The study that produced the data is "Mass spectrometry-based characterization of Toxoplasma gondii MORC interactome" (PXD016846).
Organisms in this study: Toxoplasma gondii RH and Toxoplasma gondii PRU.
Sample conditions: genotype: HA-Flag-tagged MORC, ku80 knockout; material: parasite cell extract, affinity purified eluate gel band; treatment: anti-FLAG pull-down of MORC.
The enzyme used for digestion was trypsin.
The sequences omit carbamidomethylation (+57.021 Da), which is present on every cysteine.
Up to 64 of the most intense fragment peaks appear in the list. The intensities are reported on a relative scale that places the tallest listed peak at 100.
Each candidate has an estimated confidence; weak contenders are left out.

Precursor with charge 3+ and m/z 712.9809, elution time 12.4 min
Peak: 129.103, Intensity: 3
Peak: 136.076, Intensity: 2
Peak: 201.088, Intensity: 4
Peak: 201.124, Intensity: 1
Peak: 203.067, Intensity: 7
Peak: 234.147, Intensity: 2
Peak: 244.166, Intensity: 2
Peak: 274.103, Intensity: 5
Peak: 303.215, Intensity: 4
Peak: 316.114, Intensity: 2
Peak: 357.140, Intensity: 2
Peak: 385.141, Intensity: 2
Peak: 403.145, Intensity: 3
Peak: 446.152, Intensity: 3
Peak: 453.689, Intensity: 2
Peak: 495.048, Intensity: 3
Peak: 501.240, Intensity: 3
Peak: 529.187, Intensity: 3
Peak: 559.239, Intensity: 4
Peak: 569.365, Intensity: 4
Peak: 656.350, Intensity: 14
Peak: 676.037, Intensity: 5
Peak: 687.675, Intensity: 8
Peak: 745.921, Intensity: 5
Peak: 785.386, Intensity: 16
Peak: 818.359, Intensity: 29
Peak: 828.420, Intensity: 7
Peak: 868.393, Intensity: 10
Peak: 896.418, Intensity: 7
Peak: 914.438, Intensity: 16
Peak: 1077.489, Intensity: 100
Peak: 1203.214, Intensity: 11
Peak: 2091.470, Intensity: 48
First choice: SDAEVTDDNIYEEHTDRK
Certainty: very high, 99%
Other contenders: -
Elemental formula: C87H133N25O38; Monoisotopic mass: 2135.9243 Da; Precursor mass error: -1.6 ppm; Explained intensity: 65%; Cleavages seen: 9 of 17; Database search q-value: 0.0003; From protein: Dense granule protein 7 (GRA7, O00933); Position in protein: 107-124; Organism: Toxoplasma gondii; Precursor neutral mass: 2135.921 Da; Stretches of unproven order: S1-D2, T6-I10, H14-D16, R17-K18
Peak labels:
- 303.215: y2
- 656.350: y5
- 785.386: y6
- 914.438: y7
- 1077.489: y8
- 818.359: y13^2
- 203.067: b2
- 274.103: b3
- 403.145: b4
- 129.103: y1-H2O
- 896.418: y7-H2O
- 385.141: b4-H2O
- 201.088: AE internal
- 201.124: VT internal
- 316.114: DAE internal
- 446.152: TDDN internal
- 136.076: Y immonium